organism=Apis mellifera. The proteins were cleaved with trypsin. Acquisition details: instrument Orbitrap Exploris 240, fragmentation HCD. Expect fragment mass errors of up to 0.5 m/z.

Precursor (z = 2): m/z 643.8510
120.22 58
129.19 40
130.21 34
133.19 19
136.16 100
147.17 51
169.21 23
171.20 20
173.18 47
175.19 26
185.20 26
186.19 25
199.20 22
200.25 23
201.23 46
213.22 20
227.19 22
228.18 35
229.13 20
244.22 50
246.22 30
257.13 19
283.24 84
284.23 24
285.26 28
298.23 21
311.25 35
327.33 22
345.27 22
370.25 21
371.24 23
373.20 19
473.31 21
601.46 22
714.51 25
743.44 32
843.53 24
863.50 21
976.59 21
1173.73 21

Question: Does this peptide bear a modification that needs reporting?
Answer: No reportable modification.

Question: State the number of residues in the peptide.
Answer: The peptide is 11 residues long.

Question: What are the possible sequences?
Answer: ISDQELQQVVK 0.99

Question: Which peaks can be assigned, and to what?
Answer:
129.19 → y1-18
147.17 → y1
173.18 → a2
201.23 → b2
228.18 → y2-18
246.22 → y2
298.23 → b3-18
327.33 → y3-18
345.27 → y3
473.31 → y4
601.46 → y5
714.51 → y6
843.53 → y7
1173.73 → y10

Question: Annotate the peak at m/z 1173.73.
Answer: The peak at m/z 1173.73 is y10: the last 10 residues (SDQELQQVVK), charge 1+.

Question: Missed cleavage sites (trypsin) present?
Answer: There are none.